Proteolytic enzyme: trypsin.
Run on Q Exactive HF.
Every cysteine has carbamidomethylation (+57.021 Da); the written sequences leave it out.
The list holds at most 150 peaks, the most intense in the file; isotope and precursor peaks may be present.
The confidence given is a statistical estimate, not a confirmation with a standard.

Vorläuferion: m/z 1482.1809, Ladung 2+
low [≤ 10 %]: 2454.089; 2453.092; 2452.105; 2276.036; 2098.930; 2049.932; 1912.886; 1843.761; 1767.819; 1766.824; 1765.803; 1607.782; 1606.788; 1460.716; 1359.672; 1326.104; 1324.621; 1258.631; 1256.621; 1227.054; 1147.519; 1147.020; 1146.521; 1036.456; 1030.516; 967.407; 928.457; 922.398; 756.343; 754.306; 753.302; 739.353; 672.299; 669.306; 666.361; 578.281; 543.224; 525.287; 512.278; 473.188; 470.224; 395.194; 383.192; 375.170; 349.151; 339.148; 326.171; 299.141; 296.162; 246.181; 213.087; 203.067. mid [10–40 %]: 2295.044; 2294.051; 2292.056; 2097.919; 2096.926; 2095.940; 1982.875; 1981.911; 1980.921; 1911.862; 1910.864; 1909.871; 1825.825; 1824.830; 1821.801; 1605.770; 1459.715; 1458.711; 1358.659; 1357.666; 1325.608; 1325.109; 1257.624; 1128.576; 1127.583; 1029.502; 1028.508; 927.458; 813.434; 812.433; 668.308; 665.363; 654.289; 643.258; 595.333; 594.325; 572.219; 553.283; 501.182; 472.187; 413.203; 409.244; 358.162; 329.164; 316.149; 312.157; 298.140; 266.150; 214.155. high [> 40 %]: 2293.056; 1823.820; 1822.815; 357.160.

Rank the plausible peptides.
{"DSLPVCPVDASGCFTTEVTDFAGQYVK": 0.99}

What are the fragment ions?
203.067 = b2, 246.181 = y2, 298.140 = b3-H2O, 299.141 = b3-H2O iso1, 312.157 = internal PVD, 316.149 = b3, 349.151 = internal GQY, 357.160 = internal PVC, 358.162 = internal PVC iso1, 383.192 = internal PVDA, 395.194 = b4-H2O, 409.244 = y3, 413.203 = b4, 470.224 = internal PVDAS, 472.187 = internal CPVD, 473.188 = internal CPVD iso1, 512.278 = b5, 553.283 = internal PVCPV, 594.325 = y5, 595.333 = y5 iso1, 654.289 = b6-H2O, 665.363 = y6, 666.361 = y6 iso1, 668.308 = internal PVCPVD, 669.306 = internal PVCPVD iso1, 672.299 = b6, 812.433 = y7, 813.434 = y7 iso1, 927.458 = y8, 928.457 = y8 iso1, 1028.508 = y9, 1127.583 = y10, 1146.521 = y21++, 1147.020 = y21++ iso1, 1147.519 = y21++ iso2, 1256.621 = y11, 1257.624 = y11 iso1, 1258.631 = y11 iso2, 1324.621 = y24++, 1357.666 = y12, 1358.659 = y12 iso1, 1359.672 = y12 iso2, 1458.711 = y13, 1459.715 = y13 iso1, 1460.716 = y13 iso2, 1605.770 = y14, 1765.803 = y15, 1822.815 = y16, 1823.820 = y16 iso1, 1824.830 = y16 iso2, 1825.825 = y16 iso3, 1909.871 = y17, 1910.864 = y17 iso1, 1911.862 = y17 iso2, 1980.921 = y18, 1981.911 = y18 iso1, 2095.940 = y19, 2096.926 = y19 iso1, 2097.919 = y19 iso2, 2098.930 = y19 iso3, 2292.056 = y21, 2293.056 = y21 iso1, 2294.051 = y21 iso2, 2295.044 = y21 iso3, 2452.105 = y22, 2453.092 = y22 iso1, 2454.089 = y22 iso2

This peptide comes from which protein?
Isoleucine--tRNA ligase, cytoplasmic (IARS1, P41252), residues 345 to 371.

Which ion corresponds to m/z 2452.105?
m/z 2452.105: y22, the last 22 residues (CPVDASGCFTTEVTDFAGQYVK), charge 1+.